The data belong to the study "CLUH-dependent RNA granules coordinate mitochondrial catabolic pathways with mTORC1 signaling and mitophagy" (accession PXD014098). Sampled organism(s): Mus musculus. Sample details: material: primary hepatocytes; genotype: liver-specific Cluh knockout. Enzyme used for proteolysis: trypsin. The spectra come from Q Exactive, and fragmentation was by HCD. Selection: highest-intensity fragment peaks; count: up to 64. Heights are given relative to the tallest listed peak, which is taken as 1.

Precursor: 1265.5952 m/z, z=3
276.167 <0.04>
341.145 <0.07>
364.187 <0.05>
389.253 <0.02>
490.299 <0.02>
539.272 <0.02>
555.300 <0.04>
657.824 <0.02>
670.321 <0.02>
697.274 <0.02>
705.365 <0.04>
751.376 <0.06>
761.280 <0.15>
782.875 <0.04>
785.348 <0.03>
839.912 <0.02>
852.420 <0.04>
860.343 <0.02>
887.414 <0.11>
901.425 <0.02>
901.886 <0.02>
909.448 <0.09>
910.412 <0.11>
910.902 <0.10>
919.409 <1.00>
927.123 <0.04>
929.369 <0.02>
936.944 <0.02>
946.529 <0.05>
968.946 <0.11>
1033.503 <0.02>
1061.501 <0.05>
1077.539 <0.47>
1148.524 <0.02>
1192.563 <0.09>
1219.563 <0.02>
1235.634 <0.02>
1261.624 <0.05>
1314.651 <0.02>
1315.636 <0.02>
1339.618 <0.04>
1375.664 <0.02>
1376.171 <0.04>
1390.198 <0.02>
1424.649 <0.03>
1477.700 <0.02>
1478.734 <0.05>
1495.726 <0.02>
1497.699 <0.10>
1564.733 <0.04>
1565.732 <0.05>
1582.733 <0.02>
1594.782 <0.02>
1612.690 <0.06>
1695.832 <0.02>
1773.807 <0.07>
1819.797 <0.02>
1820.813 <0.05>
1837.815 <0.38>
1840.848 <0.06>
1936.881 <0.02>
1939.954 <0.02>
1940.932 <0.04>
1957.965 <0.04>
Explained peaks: 276.167 (y2), 389.253 (y3), 490.299 (y4), 751.376 (y6), 852.420 (y7), 909.448 (y8), 1077.539 (y10), 539.272 (y10++), 1192.563 (y11), 1612.690 (y15), 1837.815 (y17), 919.409 (y17++), 1936.881 (y18), 968.946 (y18++), 364.187 (b3), 705.365 (b6), 1033.503 (b9), 1148.524 (b10), 1261.624 (b11), 1582.733 (b14), 1695.832 (b15), 1957.965 (b17), 1773.807 (y17-CH4SO), 1819.797 (y17-H2O), 887.414 (y17-CH4SO++), 910.412 (y17-H2O++), 910.902 (y17-NH3++), 936.944 (y18-CH4SO++), 1564.733 (b14-H2O), 1565.732 (b14-NH3), 1939.954 (b17-H2O), 1940.932 (b17-NH3), 341.145 (PQD internal), 555.300 (PLMNV internal), 670.321 (PLMNVD internal)
Proposed peptide: SLYPLMNVDDLYGTLYVPQDGTM[+15.9949]DPAGTC[+57.0215]TTLTR [high]
Chemical formula: C164H256N40O57S3
Theoretical neutral mass: 3793.7525 Da
Share of listed intensity explained: 77%
Bond coverage: 18 of 33
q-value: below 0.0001
From protein: Sarcosine dehydrogenase, mitochondrial (Sardh, Q99LB7)
Organism: Mus musculus
Measured neutral mass: 3793.764 Da
Stretches of unproven order: S1-Y3, P4-M6, N7-D9, Y12-T14, P18-Q19, D20-M23, P25-A26, C29-T30, T33-R34